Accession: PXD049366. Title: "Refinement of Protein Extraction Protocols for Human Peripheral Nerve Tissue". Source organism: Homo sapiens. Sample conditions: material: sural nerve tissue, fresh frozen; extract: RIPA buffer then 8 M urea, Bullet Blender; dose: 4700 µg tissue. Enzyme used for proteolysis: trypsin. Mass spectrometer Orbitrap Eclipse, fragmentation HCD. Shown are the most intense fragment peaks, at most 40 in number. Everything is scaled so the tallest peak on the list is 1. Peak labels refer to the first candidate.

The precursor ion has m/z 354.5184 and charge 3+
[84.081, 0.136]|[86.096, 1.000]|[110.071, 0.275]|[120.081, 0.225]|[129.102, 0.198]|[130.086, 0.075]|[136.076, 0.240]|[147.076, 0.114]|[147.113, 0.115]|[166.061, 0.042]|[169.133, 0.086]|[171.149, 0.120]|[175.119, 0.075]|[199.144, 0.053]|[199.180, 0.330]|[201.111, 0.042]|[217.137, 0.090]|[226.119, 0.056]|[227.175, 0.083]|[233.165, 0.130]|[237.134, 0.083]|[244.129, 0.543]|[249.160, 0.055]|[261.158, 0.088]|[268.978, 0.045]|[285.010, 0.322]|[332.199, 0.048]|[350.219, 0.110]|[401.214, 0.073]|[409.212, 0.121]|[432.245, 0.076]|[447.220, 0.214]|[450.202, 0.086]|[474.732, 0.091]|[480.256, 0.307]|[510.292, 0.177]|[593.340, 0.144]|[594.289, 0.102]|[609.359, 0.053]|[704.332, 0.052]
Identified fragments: 147.11 [y1]; 261.16 [y2]; 704.33 [y6]; 409.21 [y7 2+]; 474.73 [y8 2+]; 129.10 [y1-H2O]; 130.09 [y1-NH3]; 244.13 [y2-NH3]; 217.14 [a2]; 84.08 [imm. K-NH3]; 86.10 [imm. L/I]
First choice: LMLDGDRNK 0.99
Calculated monoisotopic mass: 1060.5335 Da | Mass error: -0.1 ppm | Share of listed intensity explained: 40% | Bond coverage: 5 of 8 | Species: Homo sapiens | Residues the ladder does not order: D4-R7